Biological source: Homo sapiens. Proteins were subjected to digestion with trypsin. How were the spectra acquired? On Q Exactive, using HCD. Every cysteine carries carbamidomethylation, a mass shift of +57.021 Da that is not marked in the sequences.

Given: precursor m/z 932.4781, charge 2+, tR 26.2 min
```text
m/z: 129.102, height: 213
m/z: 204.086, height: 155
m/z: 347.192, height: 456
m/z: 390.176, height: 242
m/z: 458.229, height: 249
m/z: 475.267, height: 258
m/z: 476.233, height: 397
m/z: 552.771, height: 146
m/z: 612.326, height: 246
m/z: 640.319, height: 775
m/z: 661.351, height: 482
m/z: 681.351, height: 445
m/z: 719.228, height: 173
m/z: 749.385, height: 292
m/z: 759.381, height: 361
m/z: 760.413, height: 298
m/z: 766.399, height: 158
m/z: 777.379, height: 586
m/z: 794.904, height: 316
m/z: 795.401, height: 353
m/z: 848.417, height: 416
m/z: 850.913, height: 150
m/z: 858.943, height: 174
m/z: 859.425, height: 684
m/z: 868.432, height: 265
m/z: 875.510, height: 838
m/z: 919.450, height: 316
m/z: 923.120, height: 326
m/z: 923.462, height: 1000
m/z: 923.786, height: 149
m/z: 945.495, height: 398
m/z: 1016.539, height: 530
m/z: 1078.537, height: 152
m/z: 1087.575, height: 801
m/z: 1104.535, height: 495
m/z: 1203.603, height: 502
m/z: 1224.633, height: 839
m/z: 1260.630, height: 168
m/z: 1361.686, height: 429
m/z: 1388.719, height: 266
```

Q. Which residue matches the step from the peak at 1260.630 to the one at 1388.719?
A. The gap amounts to 128.089; the matching residue is lysine (K) at residue mass 128.095.

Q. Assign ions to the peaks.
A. y3 (347.192), y4 (476.233), y6 (661.351), y7 (760.413), y9 (945.495), y10 (1016.539), y11 (1087.575), y12 (1224.633), y13 (1361.686), y13^2 (681.351), y15^2 (766.399), y17^2 (858.943), b4 (390.176), b6 (640.319), b7 (777.379), b8 (848.417), b9 (919.450), b11 (1104.535), b11^2 (552.771), b12 (1203.603), b13 (1260.630), b14 (1388.719), b15^2 (759.381), b16^2 (794.904), b17^2 (859.425), y1-H2O (129.102), y4-H2O (458.229), b17-NH3^2 (850.913), a6 (612.326), a7 (749.385), prec-H2O^2 (923.462), b16^2 M+1 (795.401)

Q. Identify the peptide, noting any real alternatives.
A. FGQGIHHAAGQVGKEAEK
Certainty: very high, 99%

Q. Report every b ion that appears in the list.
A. b4, b6, b7, b8, b9, b11, b12, b13, b14, b15, b16 and b17.